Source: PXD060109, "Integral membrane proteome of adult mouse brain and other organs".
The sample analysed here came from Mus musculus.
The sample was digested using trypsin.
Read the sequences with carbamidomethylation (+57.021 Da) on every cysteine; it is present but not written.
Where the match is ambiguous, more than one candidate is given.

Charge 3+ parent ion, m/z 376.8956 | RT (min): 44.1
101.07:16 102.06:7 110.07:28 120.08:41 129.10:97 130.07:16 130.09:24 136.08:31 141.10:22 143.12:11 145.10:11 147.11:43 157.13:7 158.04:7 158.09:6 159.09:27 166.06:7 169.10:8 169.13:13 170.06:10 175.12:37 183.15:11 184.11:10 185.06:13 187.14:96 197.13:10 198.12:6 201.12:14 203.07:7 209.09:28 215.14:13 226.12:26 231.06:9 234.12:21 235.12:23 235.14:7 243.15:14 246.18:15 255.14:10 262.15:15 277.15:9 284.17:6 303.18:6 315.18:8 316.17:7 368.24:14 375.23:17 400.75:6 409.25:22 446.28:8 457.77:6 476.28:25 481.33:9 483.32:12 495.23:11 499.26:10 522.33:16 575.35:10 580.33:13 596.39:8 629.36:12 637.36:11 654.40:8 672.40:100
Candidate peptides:
#1 TLNKPVTLSR - firm, 99%
Elemental formula: C49H89N15O15
Calculated monoisotopic mass: 1127.6663 Da
Mass error: -1.1 ppm
Cleavages seen: 8 of 9
Protein's organism: Mus musculus
Peaks accounted for:
- 158.09: y1-NH3
- 175.12: y1
- 187.14: a2
- 197.13: b2-H2O
- 215.14: b2
- 262.15: y2
- 375.23: y3
- 400.75: y7++
- 457.77: y8++
- 476.28: y4
- 575.35: y5
- 654.40: y6-H2O
- 672.40: y6